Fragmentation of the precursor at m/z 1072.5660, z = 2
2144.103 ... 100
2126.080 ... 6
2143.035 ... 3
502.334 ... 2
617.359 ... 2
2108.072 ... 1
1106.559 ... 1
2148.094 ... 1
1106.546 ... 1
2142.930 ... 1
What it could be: {"NHLTSLTGTLPNYDN[+0.9840]NKLK": "50%", "none of these": "50%"}
Measured neutral mass: 2143.117 Da
Fragment matches:
m/z 502.33: y4
m/z 617.36: y5
m/z 1106.55: y9
m/z 2144.10: precursor

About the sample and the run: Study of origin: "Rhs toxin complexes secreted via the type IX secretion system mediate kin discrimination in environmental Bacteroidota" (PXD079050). The origin of the sample is Chryseobacterium nematophagum. Conditions of this sample: material: culture supernatant (secreted proteins); genotype: wild type; time: overnight culture; extract: TCA precipitation. Proteolysis: trypsin. Run on timsTOF HT.